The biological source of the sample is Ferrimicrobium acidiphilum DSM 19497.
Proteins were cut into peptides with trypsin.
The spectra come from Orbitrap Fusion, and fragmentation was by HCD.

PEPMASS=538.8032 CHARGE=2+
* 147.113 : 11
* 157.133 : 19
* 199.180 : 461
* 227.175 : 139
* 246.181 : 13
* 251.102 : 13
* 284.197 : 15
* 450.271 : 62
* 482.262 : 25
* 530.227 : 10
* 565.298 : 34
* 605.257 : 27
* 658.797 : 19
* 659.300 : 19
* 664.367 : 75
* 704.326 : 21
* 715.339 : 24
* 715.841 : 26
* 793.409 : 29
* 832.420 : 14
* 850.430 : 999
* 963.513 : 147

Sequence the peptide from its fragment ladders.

The precursor at m/z 538.8032 with charge 2+ has a neutral mass of 1075.592 Da.

Here is the y series, read from the C-terminus and starting from water plus a proton (19.018):
y1 147.113: +128.095 = K
y2 246.181: +99.068 = V
y4 450.271: +204.090 = tentatively F + G, order unknown
y5 565.298: +115.027 = D
y6 664.367: +99.069 = V
y7 793.409: +129.042 = E
y8 850.430: +57.021 = G
y9 963.513: +113.083 = L/I
From the final y ion to the whole peptide (MH+): 113.09 = L/I

The b series goes from the N-terminus, and its starting value is a proton (1.007):
b2 227.175: +226.168 = a mass that would fit L/I + L/I
b3 284.197: +57.022 = G

The steps fix LLGEVD<204.090>VK, where a mass stands for residues that they leave open. L stands for leucine or isoleucine, which have the same mass.

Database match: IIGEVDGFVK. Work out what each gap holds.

Gap 204.090 -> GF (204.090)
Calculated mass 1075.591 Da; observed 1075.592 Da.

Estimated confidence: very high
Fragment ions: y1 (147.11), y2 (246.18), y4 (450.27), y5 (565.30), y6 (664.37), y7 (793.41), y8 (850.43), y9 (963.51), y9++ (482.26), b2 (227.18), b3 (284.20), y8-H2O (832.42), a2 (199.18)